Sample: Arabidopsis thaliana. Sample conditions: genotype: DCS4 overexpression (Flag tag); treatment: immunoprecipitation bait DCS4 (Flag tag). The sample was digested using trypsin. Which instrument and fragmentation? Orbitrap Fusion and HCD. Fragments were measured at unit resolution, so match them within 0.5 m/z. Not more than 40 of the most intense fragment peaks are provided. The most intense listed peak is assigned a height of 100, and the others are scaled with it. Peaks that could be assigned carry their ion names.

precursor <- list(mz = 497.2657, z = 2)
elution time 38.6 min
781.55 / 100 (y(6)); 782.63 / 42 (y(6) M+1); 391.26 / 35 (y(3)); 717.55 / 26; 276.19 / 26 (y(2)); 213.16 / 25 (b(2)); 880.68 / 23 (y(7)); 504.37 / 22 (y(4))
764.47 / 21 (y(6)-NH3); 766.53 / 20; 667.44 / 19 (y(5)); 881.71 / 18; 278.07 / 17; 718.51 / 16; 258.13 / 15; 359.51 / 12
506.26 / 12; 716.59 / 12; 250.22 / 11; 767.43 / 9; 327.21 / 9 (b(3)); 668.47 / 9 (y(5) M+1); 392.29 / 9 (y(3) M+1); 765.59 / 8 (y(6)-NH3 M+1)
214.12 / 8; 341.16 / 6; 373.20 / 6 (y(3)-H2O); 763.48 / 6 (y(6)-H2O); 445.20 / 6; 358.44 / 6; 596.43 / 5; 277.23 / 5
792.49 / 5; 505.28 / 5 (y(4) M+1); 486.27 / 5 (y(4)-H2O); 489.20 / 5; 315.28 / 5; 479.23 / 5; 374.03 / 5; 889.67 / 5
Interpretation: LVNYLDEK (prob. 99%)
Monoisotopic mass: 992.5179 Da
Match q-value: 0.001
Residues whose order the peaks leave open: E7-K8